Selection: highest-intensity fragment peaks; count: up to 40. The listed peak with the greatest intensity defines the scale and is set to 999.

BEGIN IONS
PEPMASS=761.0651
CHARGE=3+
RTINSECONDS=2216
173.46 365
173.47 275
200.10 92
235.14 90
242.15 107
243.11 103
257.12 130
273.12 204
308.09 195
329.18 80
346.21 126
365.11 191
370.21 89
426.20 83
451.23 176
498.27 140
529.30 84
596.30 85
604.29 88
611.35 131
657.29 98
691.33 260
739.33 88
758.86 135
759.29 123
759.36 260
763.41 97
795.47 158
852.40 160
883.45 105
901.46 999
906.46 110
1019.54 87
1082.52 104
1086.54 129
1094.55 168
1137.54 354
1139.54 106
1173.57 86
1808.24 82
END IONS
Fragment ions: 346.21 y3 +AQK, 604.29 y5 +EE, 691.33 y6 +S, 901.46 y8 +PL, 451.23 y8^2+, 1086.54 y10 +GQ, 1173.57 y11 +S, 242.15 b2 +LQ, 370.21 b3 +Q, 498.27 b4 +Q, 611.35 b5 +I, 795.47 b7 +LA, 329.18 y3-17, 883.45 y8-18, 200.10 internal AQ, 243.11 internal QN, 257.12 internal QQ, 273.12 internal SGQ
Putative peptide: LQQQILAAQNSGQPLSEEAQK
Posterior probability: 99%
Calculated monoisotopic mass: 2280.1710 Da
Cleavages seen: 11 of 20

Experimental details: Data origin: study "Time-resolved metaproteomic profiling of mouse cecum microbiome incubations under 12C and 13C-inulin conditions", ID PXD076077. Cleaved with trypsin. Fragmentation: HCD; instrument: Orbitrap Fusion.